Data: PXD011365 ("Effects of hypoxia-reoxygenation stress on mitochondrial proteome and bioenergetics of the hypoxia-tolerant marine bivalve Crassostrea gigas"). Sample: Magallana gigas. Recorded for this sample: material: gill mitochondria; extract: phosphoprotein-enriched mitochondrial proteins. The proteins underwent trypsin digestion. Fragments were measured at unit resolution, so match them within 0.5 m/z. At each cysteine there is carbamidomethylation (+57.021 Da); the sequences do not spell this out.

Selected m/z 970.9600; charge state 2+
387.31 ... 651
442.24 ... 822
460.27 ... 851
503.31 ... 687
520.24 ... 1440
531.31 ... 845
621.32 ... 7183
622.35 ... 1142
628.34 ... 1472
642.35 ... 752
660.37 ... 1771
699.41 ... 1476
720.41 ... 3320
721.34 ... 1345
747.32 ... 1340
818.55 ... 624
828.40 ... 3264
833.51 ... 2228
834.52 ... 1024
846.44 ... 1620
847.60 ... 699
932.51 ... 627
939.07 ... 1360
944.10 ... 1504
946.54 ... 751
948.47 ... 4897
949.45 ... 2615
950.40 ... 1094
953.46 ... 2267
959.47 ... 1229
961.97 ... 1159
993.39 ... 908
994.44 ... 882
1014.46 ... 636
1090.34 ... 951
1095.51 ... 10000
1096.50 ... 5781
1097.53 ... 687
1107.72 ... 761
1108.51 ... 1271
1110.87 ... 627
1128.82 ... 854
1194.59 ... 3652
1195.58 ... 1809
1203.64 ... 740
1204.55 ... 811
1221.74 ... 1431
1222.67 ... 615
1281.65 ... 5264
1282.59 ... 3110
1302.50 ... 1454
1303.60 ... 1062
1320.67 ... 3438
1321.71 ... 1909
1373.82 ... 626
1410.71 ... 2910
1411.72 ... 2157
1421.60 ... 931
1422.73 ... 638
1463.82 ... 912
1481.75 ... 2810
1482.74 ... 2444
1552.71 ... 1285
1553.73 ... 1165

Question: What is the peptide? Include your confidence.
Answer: SGMLAAESVFDLVTDEEK
Reliability: 0.99

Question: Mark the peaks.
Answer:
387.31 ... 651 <y3-H2O>
442.24 ... 822 <b5-H2O>
460.27 ... 851 <b5>
503.31 ... 687 <?>
520.24 ... 1440 <y4>
531.31 ... 845 <b6>
621.32 ... 7183 <y5>
622.35 ... 1142 <y5 isotope>
628.34 ... 1472 <?>
642.35 ... 752 <b7-H2O>
660.37 ... 1771 <b7>
699.41 ... 1476 <?>
720.41 ... 3320 <y6>
721.34 ... 1345 <y6 isotope>
747.32 ... 1340 <b8>
818.55 ... 624 <a9>
828.40 ... 3264 <b9-H2O>
833.51 ... 2228 <y7>
834.52 ... 1024 <y7 isotope>
846.44 ... 1620 <b9>
847.60 ... 699 <b9 isotope>
932.51 ... 627 <?>
939.07 ... 1360 <?>
944.10 ... 1504 <?>
946.54 ... 751 <?>
948.47 ... 4897 <y8>
949.45 ... 2615 <y8 isotope>
950.40 ... 1094 <?>
953.46 ... 2267 <?>
959.47 ... 1229 <?>
961.97 ... 1159 <parent-H2O 2+>
993.39 ... 908 <b10>
994.44 ... 882 <?>
1014.46 ... 636 <?>
1090.34 ... 951 <?>
1095.51 ... 10000 <y9>
1096.50 ... 5781 <y9 isotope>
1097.53 ... 687 <?>
1107.72 ... 761 <?>
1108.51 ... 1271 <b11>
1110.87 ... 627 <?>
1128.82 ... 854 <?>
1194.59 ... 3652 <y10>
1195.58 ... 1809 <y10 isotope>
1203.64 ... 740 <b12-H2O>
1204.55 ... 811 <?>
1221.74 ... 1431 <b12>
1222.67 ... 615 <b12 isotope>
1281.65 ... 5264 <y11>
1282.59 ... 3110 <y11 isotope>
1302.50 ... 1454 <?>
1303.60 ... 1062 <?>
1320.67 ... 3438 <b13>
1321.71 ... 1909 <b13 isotope>
1373.82 ... 626 <?>
1410.71 ... 2910 <y12>
1411.72 ... 2157 <y12 isotope>
1421.60 ... 931 <b14>
1422.73 ... 638 <b14 isotope>
1463.82 ... 912 <y13-H2O>
1481.75 ... 2810 <y13>
1482.74 ... 2444 <y13 isotope>
1552.71 ... 1285 <y14>
1553.73 ... 1165 <y14 isotope>